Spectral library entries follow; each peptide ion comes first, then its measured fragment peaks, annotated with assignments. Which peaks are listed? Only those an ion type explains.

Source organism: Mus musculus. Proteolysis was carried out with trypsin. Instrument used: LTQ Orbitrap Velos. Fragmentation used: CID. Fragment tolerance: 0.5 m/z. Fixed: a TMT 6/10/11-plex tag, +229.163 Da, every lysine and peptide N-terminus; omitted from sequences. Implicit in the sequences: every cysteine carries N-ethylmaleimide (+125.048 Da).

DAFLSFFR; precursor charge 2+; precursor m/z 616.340
305.19 246 y(2)-NH3
345.18 531 b(1)
416.25 240 b(2)
452.23 151 y(3)-NH3
545.23 339 b(3)-H2O
556.21 289 y(4)
563.36 559 b(3)
607.32 599 p-H2O 2+
669.39 222 y(5)
676.37 510 b(4)
745.40 440 b(5)-H2O
763.43 725 b(5)
816.47 393 y(6)
882.44 125 a(6)
887.42 999 y(7)
888.48 135 y(7) isotope
892.47 519 b(6)-H2O
910.43 735 b(6)
1029.54 150 a(7)
1057.50 560 b(7)
How sure: very strong

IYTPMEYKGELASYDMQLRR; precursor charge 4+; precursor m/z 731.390
352.36 758 y(5) 2+
607.38 271 b(3)
626.94 346 y(10) 2+
653.91 702 y(14) 3+
772.71 541 y(17) 3+
806.67 244 y(18) 3+
836.43 383 b(10) 2+
860.84 788 y(19) 3+
892.64 410 b(11) 2+
898.57 353 y(13) 2+
917.01 999 b(19) 3+
928.18 259 b(12) 2+
964.50 265 b(6)
1110.38 620 y(16) 2+ or b(15) 2+
How sure: very strong

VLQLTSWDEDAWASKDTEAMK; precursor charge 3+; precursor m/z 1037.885
570.33 270 b(3)
578.27 142 y(3)
684.50 275 y(8) 2+
784.56 130 b(5)
808.45 331 y(5)
809.49 141 y(5) isotope
813.23 140 y(10) 2+
848.60 999 y(11) 2+
871.62 131 b(6)
923.49 137 y(6)
970.73 599 y(13) 2+
1028.02 133 y(14) 2+
1152.94 799 b(16) 2+
1164.96 432 y(16) 2+
1172.54 299 b(8)
1173.64 192 b(8) isotope
1215.36 433 y(17) 2+
1268.09 239 b(18) 2+
1272.03 209 y(18) 2+
1368.95 270 b(20) 2+
1392.56 456 y(20) 2+
1416.71 265 b(10)
1417.57 214 b(10) isotope
1469.74 131 b(11)-H2O
How sure: very strong